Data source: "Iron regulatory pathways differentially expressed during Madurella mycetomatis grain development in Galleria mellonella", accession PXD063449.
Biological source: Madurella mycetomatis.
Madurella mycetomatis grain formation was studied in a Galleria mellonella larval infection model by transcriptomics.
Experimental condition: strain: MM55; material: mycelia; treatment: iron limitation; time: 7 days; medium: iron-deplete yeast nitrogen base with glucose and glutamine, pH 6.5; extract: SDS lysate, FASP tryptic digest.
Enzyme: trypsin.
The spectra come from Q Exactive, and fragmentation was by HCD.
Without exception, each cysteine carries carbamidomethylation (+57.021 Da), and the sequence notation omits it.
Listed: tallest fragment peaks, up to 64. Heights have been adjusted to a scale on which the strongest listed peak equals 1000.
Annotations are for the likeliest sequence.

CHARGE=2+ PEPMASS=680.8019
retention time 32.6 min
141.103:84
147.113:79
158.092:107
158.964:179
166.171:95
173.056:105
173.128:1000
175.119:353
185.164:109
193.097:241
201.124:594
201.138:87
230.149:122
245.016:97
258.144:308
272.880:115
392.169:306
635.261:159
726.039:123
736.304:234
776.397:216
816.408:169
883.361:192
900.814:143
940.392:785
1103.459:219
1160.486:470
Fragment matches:
158.092,y1-17
173.128,a2
175.119,y1
201.124,b2
230.149,a3
258.144,b3
392.169,y3
635.261,y5
736.304,y6
940.392,y8
1103.459,y9
1160.486,y10
Top hit: SLGYGFTNEGCR
Est. probability: 99%
Modifications: only the fixed ones; Elemental formula: C57H85N17O20S; Precursor mass error: +1.1 ppm; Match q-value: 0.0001; Protein: Myb-like domain-containing protein (MMYC01_201380, A0A175WCK3); Location: 40-51